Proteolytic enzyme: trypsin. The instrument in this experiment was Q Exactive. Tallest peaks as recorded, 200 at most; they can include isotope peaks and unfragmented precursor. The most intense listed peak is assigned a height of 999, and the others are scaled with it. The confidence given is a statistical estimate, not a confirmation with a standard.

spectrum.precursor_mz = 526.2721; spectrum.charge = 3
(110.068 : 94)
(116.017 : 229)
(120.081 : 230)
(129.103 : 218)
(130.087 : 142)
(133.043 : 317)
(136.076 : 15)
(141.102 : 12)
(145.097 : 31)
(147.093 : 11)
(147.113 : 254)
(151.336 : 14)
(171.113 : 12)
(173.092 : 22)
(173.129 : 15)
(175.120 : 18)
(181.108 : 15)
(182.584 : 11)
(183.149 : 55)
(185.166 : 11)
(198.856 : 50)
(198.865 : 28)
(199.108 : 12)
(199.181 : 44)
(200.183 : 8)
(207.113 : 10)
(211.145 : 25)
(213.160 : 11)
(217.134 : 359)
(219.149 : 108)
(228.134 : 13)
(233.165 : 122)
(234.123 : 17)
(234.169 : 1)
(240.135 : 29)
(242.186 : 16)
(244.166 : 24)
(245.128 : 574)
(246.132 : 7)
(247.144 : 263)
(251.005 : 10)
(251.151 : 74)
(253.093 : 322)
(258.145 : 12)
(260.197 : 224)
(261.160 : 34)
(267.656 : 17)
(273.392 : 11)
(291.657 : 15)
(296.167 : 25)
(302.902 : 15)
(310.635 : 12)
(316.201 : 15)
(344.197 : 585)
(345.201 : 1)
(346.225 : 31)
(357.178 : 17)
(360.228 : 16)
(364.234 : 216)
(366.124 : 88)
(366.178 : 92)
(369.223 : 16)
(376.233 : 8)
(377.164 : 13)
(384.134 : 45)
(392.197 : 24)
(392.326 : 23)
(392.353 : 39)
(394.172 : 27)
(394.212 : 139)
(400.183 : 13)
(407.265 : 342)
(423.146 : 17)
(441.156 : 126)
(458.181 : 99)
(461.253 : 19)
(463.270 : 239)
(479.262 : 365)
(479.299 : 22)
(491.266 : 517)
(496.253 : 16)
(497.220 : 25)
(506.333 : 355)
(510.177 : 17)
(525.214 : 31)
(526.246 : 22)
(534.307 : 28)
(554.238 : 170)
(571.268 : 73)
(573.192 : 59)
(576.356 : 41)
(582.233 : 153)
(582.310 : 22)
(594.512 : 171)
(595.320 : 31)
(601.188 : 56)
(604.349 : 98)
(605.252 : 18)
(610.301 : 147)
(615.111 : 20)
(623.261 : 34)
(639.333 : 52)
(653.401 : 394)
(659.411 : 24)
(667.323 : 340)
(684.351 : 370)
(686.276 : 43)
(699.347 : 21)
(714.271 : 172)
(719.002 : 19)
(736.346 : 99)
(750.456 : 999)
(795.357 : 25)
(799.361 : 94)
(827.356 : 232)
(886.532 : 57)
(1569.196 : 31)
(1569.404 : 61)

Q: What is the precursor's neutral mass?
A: Subtract 1.00728 from the m/z and multiply the result by 3: 1575.794 Da.

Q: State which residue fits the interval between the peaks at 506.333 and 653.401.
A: The spacing comes out at 147.068. That corresponds to phenylalanine (F), residue mass 147.068.

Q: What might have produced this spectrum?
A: IIHDMGC[+57.0215]PFVFIK
Reliability: high

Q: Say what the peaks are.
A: 120.08 [F immonium] | 129.10 [y1-H2O+] | 130.09 [y1-NH3+] | 133.04 [C(cam) immonium] | 147.11 [y1+] | 199.18 [a2+] | 200.18 [a2+ 13C] | 240.14 [b4++] | 242.19 [y2-H2O+] | 260.20 [y2+] | 344.20 [int PFV] | 345.20 [int PFV 13C] | 346.23 [b3-H2O+] | 360.23 [int VFI] | 364.23 [b3+] | 366.18 [int IHD] | 384.13 [int HDM] | 394.21 [int FVF] | 407.27 [y3+] | 441.16 [int HDMG] | 461.25 [b4-H2O+] | 479.26 [b4+] | 491.27 [int PFVF] | 497.22 [int IHDM] | 506.33 [y4+] | 582.31 [a5+] | 604.35 [int PFVFI] | 610.30 [b5+] | 653.40 [y5+] | 667.32 [b6+] | 750.46 [y6+] | 799.36 [a7+] | 827.36 [b7+]

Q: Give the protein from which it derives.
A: pyridoxal kinase (pdxK, A0A0B7GWD6, Treponema phagedenis), residues 164 to 176.